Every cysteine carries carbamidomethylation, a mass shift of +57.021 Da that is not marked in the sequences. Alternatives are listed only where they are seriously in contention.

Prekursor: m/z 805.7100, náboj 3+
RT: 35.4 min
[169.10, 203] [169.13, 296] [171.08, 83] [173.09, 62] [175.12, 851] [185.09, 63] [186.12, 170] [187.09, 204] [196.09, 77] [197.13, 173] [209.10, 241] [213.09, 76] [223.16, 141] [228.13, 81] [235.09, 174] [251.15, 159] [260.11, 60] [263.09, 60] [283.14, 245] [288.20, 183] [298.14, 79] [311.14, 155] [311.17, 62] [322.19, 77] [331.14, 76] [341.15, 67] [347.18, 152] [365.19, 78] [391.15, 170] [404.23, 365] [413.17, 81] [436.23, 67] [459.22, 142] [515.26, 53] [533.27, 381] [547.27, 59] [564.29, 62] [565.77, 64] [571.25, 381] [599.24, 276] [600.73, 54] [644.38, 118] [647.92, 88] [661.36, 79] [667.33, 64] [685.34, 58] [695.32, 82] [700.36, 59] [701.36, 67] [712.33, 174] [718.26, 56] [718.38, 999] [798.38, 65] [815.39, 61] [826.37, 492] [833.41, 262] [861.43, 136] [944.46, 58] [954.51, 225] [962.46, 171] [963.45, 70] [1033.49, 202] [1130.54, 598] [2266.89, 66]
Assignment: MMQAHINPVFDPAEDGKEASAR selected as M+1, 0.90
PTMs: none | Formula: C102H160N30O34S2 | Monoisotopic mass: 2413.1155 Da | Bonds covered: 14 of 21 | Source protein: Solute carrier family 12 member 3 (SLC12A3, P55017) | Protein positions: 785-806 | Protein's organism: Homo sapiens | Neutral mass: 2414.108 Da (M+1 peak) | Stretches of unproven order: A4-H5, P8-D11, A19-A21
Explained peaks:
169.10 → internal-PA
169.13 → internal-PV-CO
175.12 → y1
185.09 → internal-DP-CO
186.12 → internal-GK
197.13 → internal-PV
209.10 → internal-AH
213.09 → internal-DP
223.16 → internal-HI-CO
228.13 → internal-IN
235.09 → a2
251.15 → internal-HI
260.11 → internal-MQ
263.09 → b2
298.14 → internal-PAE
311.17 → internal-NPV
322.19 → y6-H2O++
331.14 → internal-MQA
365.19 → internal-HIN
391.15 → b3
404.23 → y4
413.17 → internal-DPAE
436.23 → internal-AHIN
459.22 → internal-PVFD
515.26 → y5-H2O
533.27 → y5
565.77 → y11++
571.25 → a5
599.24 → b5
661.36 → y6
700.36 → y7-H2O
701.36 → y7-NH3
712.33 → b6
718.38 → y7
798.38 → a7
815.39 → y8-H2O
826.37 → b7
833.41 → y8
944.46 → y9-H2O
962.46 → y9
1033.49 → y10
1130.54 → y11

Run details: The sample derives from Homo sapiens. Recorded for this sample: material: urinary exosomes. The proteins were cleaved with trypsin. The fragmentation method was HCD.